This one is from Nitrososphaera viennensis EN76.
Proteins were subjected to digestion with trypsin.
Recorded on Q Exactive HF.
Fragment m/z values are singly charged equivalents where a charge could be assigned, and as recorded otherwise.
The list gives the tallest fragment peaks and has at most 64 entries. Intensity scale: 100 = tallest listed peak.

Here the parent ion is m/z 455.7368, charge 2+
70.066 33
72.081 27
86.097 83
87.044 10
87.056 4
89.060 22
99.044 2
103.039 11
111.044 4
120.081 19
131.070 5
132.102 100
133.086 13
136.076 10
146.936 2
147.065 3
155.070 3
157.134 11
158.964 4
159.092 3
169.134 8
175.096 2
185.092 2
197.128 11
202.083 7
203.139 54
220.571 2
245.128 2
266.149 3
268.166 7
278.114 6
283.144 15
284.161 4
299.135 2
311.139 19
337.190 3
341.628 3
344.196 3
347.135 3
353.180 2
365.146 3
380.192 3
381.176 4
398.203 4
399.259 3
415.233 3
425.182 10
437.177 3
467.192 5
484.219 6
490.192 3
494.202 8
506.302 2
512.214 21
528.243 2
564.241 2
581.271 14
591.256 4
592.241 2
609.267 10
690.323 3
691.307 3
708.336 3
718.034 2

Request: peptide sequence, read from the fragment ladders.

With m/z 455.7368 and charge 2+, the precursor has a neutral mass of 909.459 Da.

For the y series, read from the C-terminus and start from water plus a proton (19.018):
y1 132.102: +113.084 = L/I
y2 203.139: +71.037 = A
y4 399.259: +196.120 = a gap (could be P + V, in either order)
Last y ion to whole peptide (MH+): 511.21 = a gap that this step does not resolve

b ladder (N-terminus first), start = proton (1.007):
b2 311.139: +310.132 = a gap (could be F + Y, in either order)
b3 425.182: +114.043 = N
b4 512.214: +87.032 = S
b5 609.267: +97.053 = P
b6 708.336: +99.069 = V
Spacing between the final b ion and MH+ minus water: 184.12 = a gap (could be A + L/I, in either order)

The steps fix <gap 310.132>NSPVAL, where a mass stands for residues that they leave open. L is written for L/I.

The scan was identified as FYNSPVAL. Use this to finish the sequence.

310.132 Da is FY, whose residues add up to 310.132.
Total: 909.460 Da calculated, 909.459 Da from the precursor.

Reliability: almost certain, 99%
Fragment assignments:
* 132.102 = y1
* 86.097 = imm L/I
* 203.139 = y2
* 70.066 = imm P
* 72.081 = imm V
* 512.214 = b4
* 120.081 = imm F
* 311.139 = b2
* 283.144 = a2
* 581.271 = a5
* 197.128 = PV internal
* 609.267 = b5
* 136.076 = imm Y
* 425.182 = b3
* 494.202 = b4-H2O
* 169.134 = PV-CO internal
* 268.166 = PVA internal
* 202.083 = NS internal
* 278.114 = YN internal
* 484.219 = a4
* 87.056 = imm N
* 591.256 = b5-H2O
* 398.203 = NSPV internal
* 284.161 = SPV internal
* 708.336 = b6
* 690.323 = b6-H2O
* 691.307 = b6-NH3
* 365.146 = YNS internal
* 266.149 = SPV-H2O internal
* 347.135 = YNS-H2O internal
* 399.259 = y4
* 299.135 = NSP internal
* 592.241 = b5-NH3
* 185.092 = SP internal